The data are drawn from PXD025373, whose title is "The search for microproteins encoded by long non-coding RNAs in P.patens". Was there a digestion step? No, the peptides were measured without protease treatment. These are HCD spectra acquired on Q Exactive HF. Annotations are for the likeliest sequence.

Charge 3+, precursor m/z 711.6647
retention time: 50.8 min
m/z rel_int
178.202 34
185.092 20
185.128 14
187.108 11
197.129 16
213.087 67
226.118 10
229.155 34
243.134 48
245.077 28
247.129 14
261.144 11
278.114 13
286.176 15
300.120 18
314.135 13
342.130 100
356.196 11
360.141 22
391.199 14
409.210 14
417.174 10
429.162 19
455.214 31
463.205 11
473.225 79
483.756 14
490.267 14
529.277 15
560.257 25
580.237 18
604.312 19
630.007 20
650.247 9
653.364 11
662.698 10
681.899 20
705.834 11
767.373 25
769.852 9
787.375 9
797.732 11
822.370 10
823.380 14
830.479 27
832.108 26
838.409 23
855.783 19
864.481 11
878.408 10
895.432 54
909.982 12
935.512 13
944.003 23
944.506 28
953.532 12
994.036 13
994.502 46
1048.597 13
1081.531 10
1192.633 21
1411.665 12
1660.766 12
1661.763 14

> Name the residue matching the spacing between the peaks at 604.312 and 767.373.
With a residue mass of 163.063, tyrosine (Y) matches the gap of 163.061.

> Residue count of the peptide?
Residues: 19.

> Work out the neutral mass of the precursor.
The value is 2131.972 Da, the product of (m/z − 1.00728) and 3.

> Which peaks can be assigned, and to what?
y2 (261.144); y4 (473.225); y5 (560.257); b3 (391.199); b4 (490.267); b5 (604.312); b6 (767.373); b7 (838.409); b8 (895.432); b9 (994.502); b10 (1081.531); b13++ (705.834); b14++ (787.375); b15 (1660.766); y2-H2O (243.134); y4-H2O (455.214); b8-NH3 (878.408); b15-NH3++ (822.370); internal-SPD (300.120); internal-PDE (342.130); internal-STNN (417.174); internal-SPDE (429.162); b15 isotope (1661.763)

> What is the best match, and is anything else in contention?
FDKVNYAGVSTNNYSPDEL, 0.99

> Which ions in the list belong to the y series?
y2, y4 and y5.